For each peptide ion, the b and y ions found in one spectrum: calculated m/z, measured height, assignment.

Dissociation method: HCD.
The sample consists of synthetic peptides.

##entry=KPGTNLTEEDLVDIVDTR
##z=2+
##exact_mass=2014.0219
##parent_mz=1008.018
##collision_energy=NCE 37
mz | RA | ion
---: | ---: | ---:
175.119 | 144 | y1
226.155 | 93 | b2
276.167 | 999 | y2
283.176 | 17 | b3
384.224 | 28 | b4
391.194 | 67 | y3
490.262 | 66 | y4
498.267 | 41 | b5
543.259 | 24 | b10²⁺
603.346 | 325 | y5
611.351 | 22 | b6
712.399 | 27 | b7
718.373 | 110 | y6
817.441 | 61 | y7
841.441 | 44 | b8
930.525 | 187 | y8
970.484 | 27 | b9
1045.552 | 124 | y9
1085.511 | 56 | b10
1174.595 | 104 | y10
1198.595 | 24 | b11
1303.638 | 115 | y11
1404.685 | 172 | y12
1412.690 | 35 | b13
1517.769 | 46 | y13
1631.812 | 42 | y14
1789.881 | 49 | y16
1886.934 | 39 | y17

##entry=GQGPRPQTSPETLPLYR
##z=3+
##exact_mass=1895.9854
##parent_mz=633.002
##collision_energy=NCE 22
mz | RA | ion
---: | ---: | ---:
175.119 | 9 | y1
186.087 | 113 | b2
243.109 | 25 | b3
274.663 | 103 | y4²⁺
297.161 | 2 | b6²⁺
331.205 | 17 | y5²⁺
338.182 | 9 | y2
361.191 | 19 | b7²⁺
381.729 | 5 | y6²⁺
411.714 | 58 | b8²⁺
451.266 | 10 | y3
455.230 | 365 | b9²⁺
494.777 | 999 | y8²⁺
496.263 | 30 | b5
503.757 | 31 | b10²⁺
538.293 | 86 | y9²⁺
548.319 | 487 | y4
568.278 | 81 | b11²⁺
588.817 | 4 | y10²⁺
593.315 | 2 | b6
618.802 | 112 | b12²⁺
652.846 | 12 | y11²⁺
661.403 | 54 | y5
675.344 | 96 | b13²⁺
701.372 | 11 | y12²⁺
721.374 | 21 | b7
723.870 | 3 | b14²⁺
762.451 | 98 | y6
780.412 | 2 | b15²⁺
822.422 | 41 | b8
827.949 | 32 | y14²⁺
856.460 | 170 | y15²⁺
861.944 | 2 | b16²⁺
891.493 | 41 | y7
909.454 | 237 | b9
988.546 | 232 | y8
1075.578 | 12 | y9
1135.549 | 7 | b11
1176.626 | 5 | y10
1236.597 | 5 | b12
1349.681 | 10 | b13

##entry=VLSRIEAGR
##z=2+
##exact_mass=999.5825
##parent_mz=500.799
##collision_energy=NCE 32
mz | RA | ion
---: | ---: | ---:
175.119 | 937 | y1
213.160 | 497 | b2
232.140 | 49 | y2
300.192 | 71 | b3
303.178 | 999 | y3
351.206 | 76 | y6²⁺
394.722 | 159 | y7²⁺
432.220 | 304 | y4
451.264 | 130 | y8²⁺
456.293 | 260 | b4
545.304 | 504 | y5
569.377 | 76 | b5
698.420 | 796 | b6
769.457 | 181 | b7
788.437 | 72 | y7
826.478 | 422 | b8

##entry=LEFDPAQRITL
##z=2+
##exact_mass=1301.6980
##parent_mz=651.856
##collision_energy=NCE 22
mz | RA | ion
---: | ---: | ---:
132.102 | 21 | y1
233.150 | 296 | y2
243.134 | 880 | b2
346.234 | 22 | y3
390.202 | 145 | b3
399.745 | 250 | y7²⁺
457.259 | 39 | y8²⁺
479.243 | 93 | b8²⁺
502.335 | 124 | y4
505.229 | 494 | b4
530.793 | 479 | y9²⁺
535.785 | 207 | b9²⁺
586.309 | 668 | b10²⁺
595.314 | 60 | y10²⁺
602.282 | 28 | b5
630.393 | 65 | y5
673.319 | 35 | b6
701.430 | 51 | y6
798.483 | 999 | y7
801.378 | 74 | b7
913.510 | 371 | y8
957.479 | 58 | b8
1060.579 | 631 | y9
1070.563 | 275 | b9
1171.611 | 17 | b10
1189.621 | 42 | y10

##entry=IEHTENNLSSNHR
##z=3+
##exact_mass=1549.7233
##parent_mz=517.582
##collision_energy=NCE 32
mz | RA | ion
---: | ---: | ---:
156.593 | 6 | y2²⁺
175.119 | 77 | y1
213.614 | 7 | y3²⁺
243.134 | 35 | b2
257.130 | 30 | y4²⁺
300.646 | 72 | y5²⁺
305.645 | 3 | b5²⁺
312.178 | 42 | y2
357.188 | 36 | y6²⁺
362.667 | 24 | b6²⁺
380.193 | 59 | b3
414.210 | 6 | y7²⁺
419.688 | 83 | b7²⁺
426.221 | 69 | y3
471.231 | 13 | y8²⁺
476.230 | 10 | b8²⁺
481.241 | 29 | b4
513.253 | 331 | y4
519.746 | 8 | b9²⁺
535.752 | 6 | y9²⁺
586.276 | 41 | y10²⁺
600.285 | 999 | y5
610.283 | 71 | b5
654.806 | 98 | y11²⁺
713.369 | 91 | y6
719.327 | 17 | y12²⁺
724.326 | 112 | b6
827.412 | 20 | y7
838.369 | 312 | b7
941.455 | 16 | y8
951.453 | 19 | b8
1070.497 | 17 | y9
1171.545 | 15 | y10

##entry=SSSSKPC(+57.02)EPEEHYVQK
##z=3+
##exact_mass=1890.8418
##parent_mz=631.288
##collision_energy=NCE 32
mz | RA | ion
---: | ---: | ---:
147.113 | 500 | y1
175.071 | 446 | b2
275.171 | 222 | y2
515.254 | 585 | y8²⁺
537.303 | 292 | y4
708.317 | 999 | y11²⁺
859.396 | 540 | y14²⁺
863.356 | 235 | b8
873.375 | 195 | b15²⁺
902.912 | 243 | y15²⁺
1029.500 | 407 | y8

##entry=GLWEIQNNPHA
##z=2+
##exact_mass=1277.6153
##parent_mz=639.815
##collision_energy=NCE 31
mz | RA | ion
---: | ---: | ---:
171.113 | 81 | b2
227.114 | 314 | y2
324.167 | 749 | y3
357.192 | 332 | b3
397.201 | 32 | y7²⁺
438.210 | 159 | y4
486.235 | 367 | b4
552.253 | 418 | y5
554.762 | 55 | y9²⁺
680.311 | 513 | y6
793.395 | 999 | y7
922.438 | 744 | y8
1108.517 | 185 | y9

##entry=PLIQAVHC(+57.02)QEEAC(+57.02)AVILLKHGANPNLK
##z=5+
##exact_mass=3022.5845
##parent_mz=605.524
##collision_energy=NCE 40
mz | RA | ion
---: | ---: | ---:
147.113 | 612 | y1
211.144 | 999 | b2
260.197 | 203 | y2
324.228 | 261 | b3
425.730 | 284 | y8²⁺
452.287 | 144 | b4
471.293 | 334 | y4
489.778 | 80 | y9²⁺
523.324 | 168 | b5
524.274 | 167 | b9²⁺
546.320 | 105 | y10²⁺
585.336 | 96 | y5
588.795 | 516 | b10²⁺
602.862 | 262 | y11²⁺
622.392 | 94 | b6
653.316 | 527 | b11²⁺
659.404 | 244 | y12²⁺
688.835 | 100 | b12²⁺
713.394 | 470 | y7
759.451 | 120 | b7
850.453 | 485 | y8
978.548 | 125 | y9
1176.583 | 98 | b10

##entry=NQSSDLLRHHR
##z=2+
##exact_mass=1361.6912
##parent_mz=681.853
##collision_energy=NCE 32
mz | RA | ion
---: | ---: | ---:
175.119 | 999 | y1
243.109 | 203 | b2
312.178 | 95 | y2
416.257 | 782 | y6²⁺
449.237 | 190 | y3
526.268 | 35 | b9²⁺
532.200 | 41 | b5
560.802 | 67 | y9²⁺
594.797 | 46 | b10²⁺
605.338 | 41 | y4
624.831 | 54 | y10²⁺
758.368 | 53 | b7
831.506 | 56 | y6
914.469 | 118 | b8
1051.528 | 72 | b9
1188.587 | 372 | b10

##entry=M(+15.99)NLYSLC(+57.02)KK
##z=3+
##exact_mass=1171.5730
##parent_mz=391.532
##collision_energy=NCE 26
mz | RA | ion
---: | ---: | ---:
147.113 | 483 | y1
262.086 | 234 | b2
274.665 | 51 | y4²⁺
275.208 | 456 | y2
318.181 | 802 | y5²⁺
375.170 | 659 | b3
399.713 | 999 | y6²⁺
435.238 | 782 | y3
456.255 | 329 | y7²⁺
513.276 | 201 | y8²⁺
548.323 | 317 | y4
635.354 | 746 | y5

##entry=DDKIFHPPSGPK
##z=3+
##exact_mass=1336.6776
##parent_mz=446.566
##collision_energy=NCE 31
mz | RA | ion
---: | ---: | ---:
147.113 | 107 | y1
231.061 | 58 | b2
243.140 | 35 | y5²⁺
244.166 | 63 | y2
291.666 | 845 | y6²⁺
301.187 | 69 | y3
359.156 | 49 | b3
360.195 | 145 | y7²⁺
378.687 | 77 | b6²⁺
388.219 | 70 | y4
427.214 | 32 | b7²⁺
433.730 | 79 | y8²⁺
472.240 | 98 | b4
485.272 | 554 | y5
490.272 | 164 | y9²⁺
519.256 | 9 | b9²⁺
547.767 | 97 | b10²⁺
554.319 | 139 | y10²⁺
582.325 | 999 | y6
596.293 | 20 | b11²⁺
611.833 | 27 | y11²⁺
619.309 | 106 | b5
719.383 | 69 | y7
756.367 | 282 | b6
853.420 | 14 | b7
866.452 | 50 | y8
979.536 | 14 | y9
1094.526 | 11 | b10